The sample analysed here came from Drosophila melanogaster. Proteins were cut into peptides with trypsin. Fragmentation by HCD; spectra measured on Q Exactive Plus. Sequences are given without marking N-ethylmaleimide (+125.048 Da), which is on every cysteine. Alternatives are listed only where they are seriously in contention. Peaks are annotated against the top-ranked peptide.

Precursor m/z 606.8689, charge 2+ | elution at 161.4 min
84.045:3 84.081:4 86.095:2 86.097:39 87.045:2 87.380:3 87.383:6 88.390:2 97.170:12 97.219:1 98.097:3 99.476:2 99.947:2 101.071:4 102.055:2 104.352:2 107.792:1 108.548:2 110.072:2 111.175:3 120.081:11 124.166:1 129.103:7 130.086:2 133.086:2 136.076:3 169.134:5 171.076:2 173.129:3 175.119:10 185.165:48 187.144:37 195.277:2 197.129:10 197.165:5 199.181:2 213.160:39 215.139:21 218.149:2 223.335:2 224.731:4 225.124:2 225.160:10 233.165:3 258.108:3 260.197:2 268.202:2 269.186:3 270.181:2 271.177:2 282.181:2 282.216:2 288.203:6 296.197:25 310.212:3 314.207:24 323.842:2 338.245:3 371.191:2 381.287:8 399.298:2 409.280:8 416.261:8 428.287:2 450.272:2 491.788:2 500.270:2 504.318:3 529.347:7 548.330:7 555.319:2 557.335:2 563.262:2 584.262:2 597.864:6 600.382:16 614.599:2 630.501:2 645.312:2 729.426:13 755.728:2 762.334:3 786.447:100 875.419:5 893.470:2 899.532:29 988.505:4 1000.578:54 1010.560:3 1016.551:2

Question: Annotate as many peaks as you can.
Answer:
786.45,y7
1000.58,y9
185.17,a2
213.16,b2
86.10,imm L/I
187.14,int LT-28
899.53,y8
296.20,b3-18
314.21,b3
215.14,int LT
600.38,y5
729.43,y6
175.12,y1
197.13,int LT-18
416.26,y3
409.28,b4-18
548.33,y10-18(2+)
529.35,y4
288.20,y2
597.86,precursor-18(2+)
101.07,imm Q
84.05,imm E-18
258.11,int GEA
371.19,int IGEA
491.79,y9-18(2+)
557.34,y10(2+)
102.06,imm E
271.18,y2-17
450.27,y8(2+)

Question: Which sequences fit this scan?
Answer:
#1 VLTIGEAIQLR | 99%

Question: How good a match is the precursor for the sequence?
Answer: Taking 606.8692 as the calculated m/z, the error equals -0.4 ppm.